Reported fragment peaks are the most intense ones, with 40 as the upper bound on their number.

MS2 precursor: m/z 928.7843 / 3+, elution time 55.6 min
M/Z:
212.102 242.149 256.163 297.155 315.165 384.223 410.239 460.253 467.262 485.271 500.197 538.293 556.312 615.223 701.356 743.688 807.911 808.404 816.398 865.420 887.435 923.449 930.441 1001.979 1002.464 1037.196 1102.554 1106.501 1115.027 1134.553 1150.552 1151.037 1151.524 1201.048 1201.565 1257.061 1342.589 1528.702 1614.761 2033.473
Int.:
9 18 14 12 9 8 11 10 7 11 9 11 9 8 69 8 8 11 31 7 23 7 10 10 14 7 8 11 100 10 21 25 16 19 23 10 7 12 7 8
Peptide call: AALQTAPESADDSPSQLSKWPGSPTSR
P(correct): 0.90
Also possible: n/a
Modified residues: none
Molecular formula: C118H186N34O44
Calculated mass: 2783.3362 Da
Precursor mass error: -1.8 ppm
Explained intensity: 62%
Cleavages seen: 11 of 26
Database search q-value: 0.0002
Neutral mass: 2783.331 Da
Peak identities:
- 242.149: internal LQ
- 256.163: b3+
- 384.223: b4+
- 460.253: y4+
- 467.262: b5-H2O+
- 485.271: b5+
- 500.197: internal PESAD
- 538.293: b6-H2O+
- 556.312: b6+
- 615.223: internal PESADD
- 701.356: y7+
- 807.911: y15++
- 865.420: y16++
- 887.435: y8+
- 923.449: b10-NH3+
- 1001.979: y19++
- 1102.554: y10+
- 1106.501: y21-NH3++
- 1115.027: y21++
- 1150.552: y22++
- 1201.048: y23++

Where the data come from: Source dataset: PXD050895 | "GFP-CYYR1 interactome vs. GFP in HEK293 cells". Taxon: Homo sapiens. Sample details: strain: HEK293; material: cell lysate; extract: GFP-Trap affinity pull-down. Peptides were generated by digestion with trypsin. Run on Q Exactive HF-X, fragmented with HCD.